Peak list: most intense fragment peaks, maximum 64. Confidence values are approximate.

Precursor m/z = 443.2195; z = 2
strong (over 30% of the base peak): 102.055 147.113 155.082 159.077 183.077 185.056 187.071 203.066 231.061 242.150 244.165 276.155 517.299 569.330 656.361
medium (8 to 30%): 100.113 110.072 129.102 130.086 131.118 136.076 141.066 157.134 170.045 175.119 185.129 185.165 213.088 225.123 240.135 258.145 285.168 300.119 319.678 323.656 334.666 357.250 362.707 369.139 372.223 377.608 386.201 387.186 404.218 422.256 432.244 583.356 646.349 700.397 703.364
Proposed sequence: (-17.03)-QAGELQEK [high, 99%]
Modifications: cyclisation to pyroglutamate on the N-terminus; Elemental formula: C37H60N10O15; Monoisotopic mass: 884.4240 Da; Bonds covered: 6 of 7; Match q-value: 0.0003; Neutral mass: 884.424 Da
Matched peaks:
517.30  y4
147.11  y1
102.06  Imm-E
183.08  b2
155.08  a2
276.16  y2
129.10  y1-H2O
404.22  y3
646.35  y5
387.19  y3-NH3
130.09  y1-NH3
258.15  y2-H2O
369.14  b4
703.36  y6
386.20  y3-H2O

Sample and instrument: The peptides result from digestion with trypsin. The experiment used Q Exactive as its mass spectrometer.